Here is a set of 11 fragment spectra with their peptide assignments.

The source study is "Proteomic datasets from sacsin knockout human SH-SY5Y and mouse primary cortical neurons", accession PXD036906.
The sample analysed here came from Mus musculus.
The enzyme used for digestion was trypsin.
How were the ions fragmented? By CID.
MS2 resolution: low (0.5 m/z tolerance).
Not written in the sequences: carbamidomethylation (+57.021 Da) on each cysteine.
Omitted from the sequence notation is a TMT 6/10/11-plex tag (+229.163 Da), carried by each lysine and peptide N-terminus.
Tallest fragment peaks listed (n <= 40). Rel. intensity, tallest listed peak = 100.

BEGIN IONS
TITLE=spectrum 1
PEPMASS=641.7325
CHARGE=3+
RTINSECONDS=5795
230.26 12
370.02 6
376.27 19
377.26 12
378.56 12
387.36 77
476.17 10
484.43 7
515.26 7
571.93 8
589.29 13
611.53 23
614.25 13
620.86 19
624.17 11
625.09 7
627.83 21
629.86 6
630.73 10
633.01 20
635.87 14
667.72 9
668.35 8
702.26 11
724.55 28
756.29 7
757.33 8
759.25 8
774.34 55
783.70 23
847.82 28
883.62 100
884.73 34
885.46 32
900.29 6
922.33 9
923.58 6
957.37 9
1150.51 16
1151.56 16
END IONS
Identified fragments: 376.27 = y_1+, 387.36 = y_4++, 476.17 = b_2+, 515.26 = y_2-NH3+, 589.29 = b_3+, 611.53 = y_8++, 630.73 = b_9-H2O++, 635.87 = precursor-H2O+++, 667.72 = y_9++, 702.26 = b_4+, 724.55 = y_10++, 756.29 = y_4-NH3+, 759.25 = b_5+, 774.34 = b_11++ or y_11++, 922.33 = b_6+, 1150.51 = b_8+
Proposed peptides:
- FVLLGYLDQLRK | confident
Calculated monoisotopic mass: 1922.1759 Da
Error: -0.1 ppm

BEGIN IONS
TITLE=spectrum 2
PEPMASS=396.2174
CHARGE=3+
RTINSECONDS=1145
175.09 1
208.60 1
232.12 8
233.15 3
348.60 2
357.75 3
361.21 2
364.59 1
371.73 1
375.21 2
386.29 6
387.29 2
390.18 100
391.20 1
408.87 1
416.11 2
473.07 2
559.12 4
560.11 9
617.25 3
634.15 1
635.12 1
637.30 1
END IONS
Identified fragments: 348.60 = b_6-H2O++, 357.75 = b_6++, 386.29 = b_7++, 390.18 = precursor-H2O+++, 416.11 = y_4+, 473.07 = y_5+
Proposed peptides:
- SGAPTAGPGSR | fairly confident
Calculated monoisotopic mass: 1185.6305 Da
Error: -0.1 ppm

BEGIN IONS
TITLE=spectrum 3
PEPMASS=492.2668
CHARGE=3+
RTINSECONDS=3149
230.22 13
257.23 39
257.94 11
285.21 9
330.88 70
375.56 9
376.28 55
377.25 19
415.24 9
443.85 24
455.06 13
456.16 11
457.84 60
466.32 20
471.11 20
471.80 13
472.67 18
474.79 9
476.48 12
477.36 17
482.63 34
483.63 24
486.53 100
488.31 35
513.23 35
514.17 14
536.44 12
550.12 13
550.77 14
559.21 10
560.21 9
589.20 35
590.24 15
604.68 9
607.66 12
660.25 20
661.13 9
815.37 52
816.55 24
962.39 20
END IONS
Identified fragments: 257.23 = y_2++, 330.88 = y_3++, 376.28 = y_1+, 377.25 = y_1+ isotope, 443.85 = y_5++, 472.67 = b_6-H2O++, 486.53 = precursor-H2O+++, 513.23 = y_2+, 514.17 = y_2+ isotope, 550.12 = b_7++, 589.20 = b_3+, 590.24 = b_3+ isotope, 660.25 = y_3+, 661.13 = y_3+ isotope, 815.37 = b_5+, 816.55 = b_5+ isotope, 962.39 = b_6+
Proposed peptides:
- NNMPEFHK | fairly confident
Calculated monoisotopic mass: 1473.7804 Da
Error: -1.2 ppm

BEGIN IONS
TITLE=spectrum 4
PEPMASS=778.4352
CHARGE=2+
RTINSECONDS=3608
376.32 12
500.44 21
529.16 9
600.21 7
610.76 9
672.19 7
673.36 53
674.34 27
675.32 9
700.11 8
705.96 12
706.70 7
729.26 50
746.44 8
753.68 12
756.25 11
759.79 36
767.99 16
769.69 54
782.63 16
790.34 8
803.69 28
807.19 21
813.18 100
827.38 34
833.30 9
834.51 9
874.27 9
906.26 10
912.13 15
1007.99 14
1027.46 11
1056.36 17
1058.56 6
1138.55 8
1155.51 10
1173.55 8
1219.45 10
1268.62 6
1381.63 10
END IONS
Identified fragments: 500.44 = y_4+, 529.16 = b_3+, 600.21 = b_4+, 729.26 = b_5+, 769.69 = precursor-H2O++, 827.38 = y_7+, 1027.46 = y_9+, 1056.36 = b_8+, 1155.51 = y_10+ or b_9+, 1268.62 = b_10+, 1381.63 = b_11+
Proposed peptides:
- GNQAEPTEVIIR | confident
Calculated monoisotopic mass: 1554.8569 Da
Error: -0.7 ppm

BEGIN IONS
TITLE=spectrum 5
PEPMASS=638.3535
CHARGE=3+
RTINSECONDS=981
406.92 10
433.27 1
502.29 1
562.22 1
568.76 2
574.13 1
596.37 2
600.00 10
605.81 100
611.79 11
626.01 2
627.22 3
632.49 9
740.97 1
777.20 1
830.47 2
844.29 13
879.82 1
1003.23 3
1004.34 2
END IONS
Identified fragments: 406.92 = b_3-H3PO4++, 605.81 = precursor-H3PO4+++, 627.22 = b_7-H3PO4++, 632.49 = precursor-H2O+++, 1003.23 = y_7+, 1004.34 = y_7+ isotope
Proposed peptides:
- RKS(+79.97)PENTEGK | confident
Calculated monoisotopic mass: 1912.0388 Da
Error: -0.1 ppm

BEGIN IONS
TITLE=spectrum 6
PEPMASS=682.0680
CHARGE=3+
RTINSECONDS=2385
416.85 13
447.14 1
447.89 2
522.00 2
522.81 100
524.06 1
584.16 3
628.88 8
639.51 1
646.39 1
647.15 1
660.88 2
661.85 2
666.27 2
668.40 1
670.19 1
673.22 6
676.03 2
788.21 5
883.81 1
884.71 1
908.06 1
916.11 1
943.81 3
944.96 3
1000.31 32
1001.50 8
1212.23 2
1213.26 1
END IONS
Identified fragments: 416.85 = y_3++, 522.81 = y_5++, 628.88 = y_7++, 676.03 = precursor-H2O+++, 788.21 = b_5+, 1000.31 = b_7+, 1001.50 = b_7+ isotope
Proposed peptides:
- SQITEPDPDVKK | fairly confident
Calculated monoisotopic mass: 2043.1821 Da
Error: +0.1 ppm

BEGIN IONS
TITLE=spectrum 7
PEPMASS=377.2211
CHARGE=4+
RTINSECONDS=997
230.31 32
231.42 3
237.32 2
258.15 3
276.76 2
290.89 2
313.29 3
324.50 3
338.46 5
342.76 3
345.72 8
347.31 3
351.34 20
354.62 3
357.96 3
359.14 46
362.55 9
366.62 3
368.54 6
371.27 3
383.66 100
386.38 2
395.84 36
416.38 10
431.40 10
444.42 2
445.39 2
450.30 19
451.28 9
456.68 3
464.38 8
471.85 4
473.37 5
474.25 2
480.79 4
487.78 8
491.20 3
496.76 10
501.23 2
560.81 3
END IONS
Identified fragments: 359.14 = y_4++, 386.38 = b_1+, 395.84 = b_4++, 416.38 = y_5++, 431.40 = b_5++, 487.78 = b_6++
Proposed peptides:
- RCEDALRK | confident
Calculated monoisotopic mass: 1504.8550 Da
Error: +0.2 ppm

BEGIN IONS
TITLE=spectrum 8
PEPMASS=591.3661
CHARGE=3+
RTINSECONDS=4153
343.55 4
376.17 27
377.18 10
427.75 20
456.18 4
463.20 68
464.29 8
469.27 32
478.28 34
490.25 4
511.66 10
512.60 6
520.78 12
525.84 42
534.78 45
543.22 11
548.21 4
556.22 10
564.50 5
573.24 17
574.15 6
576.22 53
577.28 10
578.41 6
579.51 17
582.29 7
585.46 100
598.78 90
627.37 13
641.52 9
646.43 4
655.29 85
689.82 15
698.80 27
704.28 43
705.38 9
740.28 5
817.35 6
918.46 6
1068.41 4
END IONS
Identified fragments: 376.17 = y_1+, 427.75 = b_5++, 463.20 = y_2+, 464.29 = y_2+ isotope, 469.27 = b_6-H2O++, 478.28 = b_6++, 490.25 = b_2+, 525.84 = b_7-H2O++, 534.78 = b_7++, 564.50 = y_8-H2O++, 573.24 = y_8++, 576.22 = y_3+, 577.28 = y_3+ isotope, 585.46 = precursor-H2O+++, 598.78 = b_8++, 627.37 = b_3+, 646.43 = b_9-H2O++, 655.29 = b_9++, 698.80 = b_10++ or y_10++, 704.28 = y_4+, 705.38 = y_4+ isotope, 740.28 = b_4+, 817.35 = y_5+, 918.46 = y_6+, 1068.41 = b_7+
Proposed peptides:
- FLHLNTLQLSK | confident
Calculated monoisotopic mass: 1771.0762 Da
Error: +0.2 ppm

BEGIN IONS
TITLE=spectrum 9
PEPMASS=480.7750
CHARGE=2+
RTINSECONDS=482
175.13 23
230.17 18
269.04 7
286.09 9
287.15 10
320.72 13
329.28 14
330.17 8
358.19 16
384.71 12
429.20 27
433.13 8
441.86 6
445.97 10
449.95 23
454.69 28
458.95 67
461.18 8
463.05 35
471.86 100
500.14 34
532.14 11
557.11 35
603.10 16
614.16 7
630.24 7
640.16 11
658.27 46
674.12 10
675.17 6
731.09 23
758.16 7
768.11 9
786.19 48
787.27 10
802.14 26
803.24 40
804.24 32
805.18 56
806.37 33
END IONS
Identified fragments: 175.13 = y_1+, 286.09 = y_2-NH3+, 287.15 = b_1+, 358.19 = b_2+, 429.20 = b_3+, 461.18 = y_4+, 471.86 = precursor-H2O++, 500.14 = b_4+, 532.14 = y_5+, 557.11 = b_5+, 603.10 = y_6+, 630.24 = a_6+, 640.16 = b_6-H2O+, 658.27 = b_6+, 674.12 = y_7+, 758.16 = a_7+, 786.19 = b_7+, 787.27 = b_7+ isotope
Proposed peptides:
- GAAAGTQR | confident
Calculated monoisotopic mass: 959.5351 Da
Error: +0.3 ppm

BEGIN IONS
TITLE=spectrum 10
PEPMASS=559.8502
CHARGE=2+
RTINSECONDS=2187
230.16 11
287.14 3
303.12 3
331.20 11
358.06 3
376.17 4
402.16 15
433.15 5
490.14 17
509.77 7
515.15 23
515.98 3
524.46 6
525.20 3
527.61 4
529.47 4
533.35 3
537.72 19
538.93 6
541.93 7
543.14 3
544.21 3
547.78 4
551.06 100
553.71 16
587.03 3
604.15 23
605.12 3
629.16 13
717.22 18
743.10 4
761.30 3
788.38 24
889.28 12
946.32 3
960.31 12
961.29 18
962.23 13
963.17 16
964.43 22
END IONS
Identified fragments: 303.12 = a_1+, 331.20 = b_1+, 358.06 = y_1-H2O+, 376.17 = y_1+, 402.16 = b_2+, 433.15 = y_2+, 490.14 = y_3+, 515.15 = b_3+, 515.98 = b_3+ isotope, 551.06 = precursor-H2O++, 587.03 = y_4-NH3+, 604.15 = y_4+, 605.12 = y_4+ isotope, 629.16 = b_4+, 717.22 = y_5+, 743.10 = b_6+, 788.38 = y_6+
Proposed peptides:
- TALNGGK | confident
Calculated monoisotopic mass: 1117.6861 Da
Error: -0.2 ppm

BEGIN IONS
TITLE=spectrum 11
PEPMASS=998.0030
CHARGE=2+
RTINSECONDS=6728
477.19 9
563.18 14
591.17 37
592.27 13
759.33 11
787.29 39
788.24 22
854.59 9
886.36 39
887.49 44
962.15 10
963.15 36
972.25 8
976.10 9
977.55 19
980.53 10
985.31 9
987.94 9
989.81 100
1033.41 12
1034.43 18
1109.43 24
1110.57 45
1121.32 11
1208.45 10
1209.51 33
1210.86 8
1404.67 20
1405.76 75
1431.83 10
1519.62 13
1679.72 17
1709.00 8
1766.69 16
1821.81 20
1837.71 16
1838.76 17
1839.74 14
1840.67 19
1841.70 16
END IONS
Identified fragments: 477.19 = b_2+, 563.18 = a_3+, 591.17 = b_3+, 592.27 = b_3+ isotope, 759.33 = a_5+, 787.29 = b_5+, 788.24 = b_5+ isotope, 886.36 = b_6+, 989.81 = precursor-NH3++, 1033.41 = b_7+, 1109.43 = y_8+, 1208.45 = y_9+, 1404.67 = y_11+, 1679.72 = a_12+
Proposed peptides:
- SCNPVVFSFYNYLR | fairly confident
Calculated monoisotopic mass: 1993.9923 Da
Error: -0.4 ppm